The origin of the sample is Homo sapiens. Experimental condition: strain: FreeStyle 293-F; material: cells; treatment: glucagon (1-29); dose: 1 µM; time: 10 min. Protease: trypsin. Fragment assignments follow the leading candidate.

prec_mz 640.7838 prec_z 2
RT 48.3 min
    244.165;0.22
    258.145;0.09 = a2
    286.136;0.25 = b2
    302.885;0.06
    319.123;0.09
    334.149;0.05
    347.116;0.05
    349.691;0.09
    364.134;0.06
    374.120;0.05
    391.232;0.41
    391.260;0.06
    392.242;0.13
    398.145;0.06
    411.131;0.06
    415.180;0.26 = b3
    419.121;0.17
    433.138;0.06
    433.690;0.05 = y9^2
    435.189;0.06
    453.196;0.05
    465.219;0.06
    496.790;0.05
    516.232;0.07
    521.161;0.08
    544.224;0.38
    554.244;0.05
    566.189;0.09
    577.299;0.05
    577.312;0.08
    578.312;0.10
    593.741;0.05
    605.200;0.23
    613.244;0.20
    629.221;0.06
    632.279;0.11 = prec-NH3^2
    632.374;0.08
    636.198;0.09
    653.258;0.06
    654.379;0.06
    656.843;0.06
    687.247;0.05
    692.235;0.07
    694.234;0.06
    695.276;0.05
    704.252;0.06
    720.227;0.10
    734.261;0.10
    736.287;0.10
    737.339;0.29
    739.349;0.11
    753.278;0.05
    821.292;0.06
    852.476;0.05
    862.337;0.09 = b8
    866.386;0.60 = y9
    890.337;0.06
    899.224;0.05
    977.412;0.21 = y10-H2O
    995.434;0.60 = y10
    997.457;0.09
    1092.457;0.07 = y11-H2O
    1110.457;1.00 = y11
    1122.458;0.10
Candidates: {"(cam)-IDESDGTSANSK": "40%"}
Measured neutral mass: 1279.553 Da